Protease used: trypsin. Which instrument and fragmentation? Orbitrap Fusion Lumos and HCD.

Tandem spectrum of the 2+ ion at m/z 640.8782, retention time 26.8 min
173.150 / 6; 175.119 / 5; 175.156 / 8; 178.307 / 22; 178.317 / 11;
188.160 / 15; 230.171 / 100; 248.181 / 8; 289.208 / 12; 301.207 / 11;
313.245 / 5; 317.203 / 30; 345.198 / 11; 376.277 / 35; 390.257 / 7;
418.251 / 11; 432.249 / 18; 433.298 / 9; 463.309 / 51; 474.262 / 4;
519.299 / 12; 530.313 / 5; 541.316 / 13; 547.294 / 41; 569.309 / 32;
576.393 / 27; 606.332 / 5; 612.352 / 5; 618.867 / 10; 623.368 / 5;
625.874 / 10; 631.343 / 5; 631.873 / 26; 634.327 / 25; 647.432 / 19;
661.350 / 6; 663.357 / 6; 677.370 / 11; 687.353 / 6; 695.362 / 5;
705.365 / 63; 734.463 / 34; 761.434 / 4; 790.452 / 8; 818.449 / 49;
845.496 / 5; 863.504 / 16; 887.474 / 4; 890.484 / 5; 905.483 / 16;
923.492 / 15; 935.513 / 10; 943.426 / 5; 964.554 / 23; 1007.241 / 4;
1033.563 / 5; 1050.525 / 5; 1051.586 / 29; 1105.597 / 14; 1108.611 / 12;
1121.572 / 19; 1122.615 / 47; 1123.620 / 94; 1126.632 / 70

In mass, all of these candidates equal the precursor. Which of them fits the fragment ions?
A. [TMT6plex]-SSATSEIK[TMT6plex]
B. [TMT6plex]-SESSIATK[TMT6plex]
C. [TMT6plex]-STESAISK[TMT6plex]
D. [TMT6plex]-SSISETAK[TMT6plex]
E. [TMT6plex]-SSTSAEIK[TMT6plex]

Chosen: C ([TMT6plex]-STESAISK[TMT6plex]). Matching b and y ions: 5 for A, 5 for B, 14 for C, 4 for D and 5 for E.

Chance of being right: 99%
Fragment ions:
230.171	intact tag
705.365	b5+
463.309	y2+
818.449	b6+
547.294	b3+
376.277	y1+
734.463	y5+
317.203	b1+
576.393	y3+
631.873	precursor-H2O++
634.327	b4+
964.554	y7+
647.432	y4+
905.483	b7+
863.504	y6+
519.299	a3+
289.208	a1+
677.370	a5+
418.251	b2+
790.452	a6+
390.257	a2+
687.353	b5-H2O+
606.332	a4+
845.496	y6-H2O+
887.474	b7-H2O+